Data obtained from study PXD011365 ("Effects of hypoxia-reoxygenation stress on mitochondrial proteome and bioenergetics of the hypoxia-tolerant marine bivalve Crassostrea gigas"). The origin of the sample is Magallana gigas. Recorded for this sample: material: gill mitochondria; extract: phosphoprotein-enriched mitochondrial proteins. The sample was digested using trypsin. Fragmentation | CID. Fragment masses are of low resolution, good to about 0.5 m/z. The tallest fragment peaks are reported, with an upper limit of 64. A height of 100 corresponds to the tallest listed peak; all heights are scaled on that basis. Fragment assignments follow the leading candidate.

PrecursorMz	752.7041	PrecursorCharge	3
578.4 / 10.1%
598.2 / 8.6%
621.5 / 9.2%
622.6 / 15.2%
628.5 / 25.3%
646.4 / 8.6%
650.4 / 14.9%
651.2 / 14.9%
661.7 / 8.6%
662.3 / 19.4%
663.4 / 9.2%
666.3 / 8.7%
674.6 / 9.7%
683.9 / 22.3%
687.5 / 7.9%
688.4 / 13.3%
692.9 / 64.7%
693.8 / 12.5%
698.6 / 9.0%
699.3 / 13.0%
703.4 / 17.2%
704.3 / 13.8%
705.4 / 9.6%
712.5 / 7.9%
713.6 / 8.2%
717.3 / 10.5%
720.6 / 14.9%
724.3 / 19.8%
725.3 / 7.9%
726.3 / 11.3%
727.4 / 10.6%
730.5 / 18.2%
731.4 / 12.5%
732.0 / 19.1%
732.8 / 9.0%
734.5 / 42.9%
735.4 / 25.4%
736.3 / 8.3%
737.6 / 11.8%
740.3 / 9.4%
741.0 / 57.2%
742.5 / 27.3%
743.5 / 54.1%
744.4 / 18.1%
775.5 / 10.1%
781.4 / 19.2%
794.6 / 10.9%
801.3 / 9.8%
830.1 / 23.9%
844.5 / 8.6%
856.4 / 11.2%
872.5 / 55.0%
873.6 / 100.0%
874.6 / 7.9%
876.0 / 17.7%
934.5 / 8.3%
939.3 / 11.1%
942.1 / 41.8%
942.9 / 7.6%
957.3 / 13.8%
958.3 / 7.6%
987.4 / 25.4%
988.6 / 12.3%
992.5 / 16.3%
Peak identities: 688.4 -> y6 | 775.5 -> y7 +S | 872.5 -> y8 +P | 987.4 -> y9 +D | 650.4 -> y12²⁺ +PSK | 794.6 -> y15²⁺ +SNS | 830.1 -> y16²⁺ +A | 873.6 -> y17²⁺ +S | 942.1 -> y18²⁺ +H | 992.5 -> y19²⁺ +T | 598.2 -> b5 | 957.3 -> b9 | 692.9 -> b13²⁺ | 934.5 -> b18²⁺ | 958.3 -> b9 M+1 | 988.6 -> y9 M+1
Interpretation: (+42.01)-TETHSASNSPSKDPSVTVIEK
Estimated confidence: confident, 99%
PTMs: acetylation on the N-terminus | Error: -0.6 ppm | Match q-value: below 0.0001 | Residues the ladder does not order: T1-E2, S7-S9, P10-K12, V16-V18, I19-K21